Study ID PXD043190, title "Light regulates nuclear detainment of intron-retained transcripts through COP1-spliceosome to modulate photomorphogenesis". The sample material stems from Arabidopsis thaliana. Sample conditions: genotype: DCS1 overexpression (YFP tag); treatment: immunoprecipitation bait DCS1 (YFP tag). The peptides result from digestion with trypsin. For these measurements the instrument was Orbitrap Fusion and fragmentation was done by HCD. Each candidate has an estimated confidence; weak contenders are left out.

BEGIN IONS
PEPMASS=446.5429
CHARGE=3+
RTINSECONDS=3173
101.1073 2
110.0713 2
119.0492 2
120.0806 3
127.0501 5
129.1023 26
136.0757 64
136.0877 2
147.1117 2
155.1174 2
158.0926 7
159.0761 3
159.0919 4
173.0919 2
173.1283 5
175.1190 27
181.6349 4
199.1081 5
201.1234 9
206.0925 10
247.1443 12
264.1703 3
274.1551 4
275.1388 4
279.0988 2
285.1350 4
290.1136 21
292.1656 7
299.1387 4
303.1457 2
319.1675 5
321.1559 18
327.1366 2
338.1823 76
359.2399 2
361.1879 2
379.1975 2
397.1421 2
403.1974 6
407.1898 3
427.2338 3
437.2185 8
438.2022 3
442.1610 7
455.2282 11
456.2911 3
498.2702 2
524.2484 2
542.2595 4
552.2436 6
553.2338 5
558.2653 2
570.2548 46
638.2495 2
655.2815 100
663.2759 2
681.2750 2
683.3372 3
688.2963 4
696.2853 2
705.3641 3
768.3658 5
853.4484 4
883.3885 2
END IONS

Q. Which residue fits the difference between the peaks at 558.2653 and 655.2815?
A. Gap 97.0162: aspartate (D) with dehydration, residue mass 97.0164.

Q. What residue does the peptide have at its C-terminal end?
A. Arginine (R).

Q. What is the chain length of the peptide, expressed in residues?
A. A total of 10 residues.

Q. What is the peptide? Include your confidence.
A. KYYDID[-18.0106]GYYR
Reliability: highly likely, 90%
Lower-ranked matches: nothing close

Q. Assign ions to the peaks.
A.
- a1, 101.1073
- immonium Y, 136.0757
- y1-NH3, 158.0926
- y1, 175.1190
- a2, 264.1703
- b2-H2O, 274.1551
- b2-NH3, 275.1388
- internal-YD, 279.0988
- b2, 292.1656
- y2-NH3, 321.1559
- y2, 338.1823
- a3, 427.2338
- b3-H2O, 437.2185
- b3-NH3, 438.2022
- internal-YYD, 442.1610
- b3, 455.2282
- a4, 542.2595
- b4-H2O, 552.2436
- b4-NH3, 553.2338
- y4, 558.2653
- b4, 570.2548
- y5-NH3, 638.2495
- y5, 655.2815
- b5, 683.3372
- y6, 768.3658
- y7, 883.3885

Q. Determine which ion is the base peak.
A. Assignment for m/z 655.2815: y5, i.e. the last 5 residues (DGYYR), charge 1+.

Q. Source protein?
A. Nucleic acid-binding protein (MGN6.19, F4JXC2), residues 248 to 257 (not unique: other genes encoding it, 3).

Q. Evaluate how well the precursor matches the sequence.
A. The theoretical value, m/z 446.5435, yields a relative error of -1.4 ppm.